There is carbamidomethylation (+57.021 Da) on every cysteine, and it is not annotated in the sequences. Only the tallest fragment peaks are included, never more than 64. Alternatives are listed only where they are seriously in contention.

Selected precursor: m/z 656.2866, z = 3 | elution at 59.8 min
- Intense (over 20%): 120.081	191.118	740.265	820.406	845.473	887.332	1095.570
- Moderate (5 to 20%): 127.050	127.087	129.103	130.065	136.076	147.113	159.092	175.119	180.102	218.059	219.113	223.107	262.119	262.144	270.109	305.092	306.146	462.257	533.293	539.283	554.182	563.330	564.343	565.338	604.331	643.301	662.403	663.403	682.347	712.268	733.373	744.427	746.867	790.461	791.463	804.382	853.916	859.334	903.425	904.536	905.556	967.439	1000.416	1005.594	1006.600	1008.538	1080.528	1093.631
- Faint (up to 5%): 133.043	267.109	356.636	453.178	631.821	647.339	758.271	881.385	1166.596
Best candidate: HEDDGWFLM[Oxidation]SEAASIDK (99%)
Elemental formula: C85H123N21O31S; Precursor error: -1.8 ppm; Explained intensity: 45%; Protein: alkaline phosphatase (AO090012000725, Q2UC62); Protein's organism: Aspergillus oryzae
Matched peaks: 147.113: y1, 462.257: y4, 533.293: y5, 604.331: y6, 733.373: y7, 820.406: y8, 967.439: y9, 1080.528: y10, 267.109: b2, 554.182: b5, 740.265: b6, 887.332: b7, 1000.416: b8, 129.103: y1-H2O, 712.268: a6, 859.334: a7, 120.081: Imm-F, 159.092: Imm-W
Another precursor seems to contribute: CGSTLQVFQIR, charge 2, m/z 654.84; its peaks: 175.119: y1, 218.059: b2, 305.092: b3, 563.330: y4, 662.403: y5, 790.461: y6

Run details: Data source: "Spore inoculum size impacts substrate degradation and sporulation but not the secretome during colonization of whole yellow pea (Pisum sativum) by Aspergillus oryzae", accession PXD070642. The study's record names Lathyrus oleraceus and Aspergillus oryzae RIB40. The proteins were cleaved with trypsin. What were the spectra measured on? Orbitrap Exploris 480.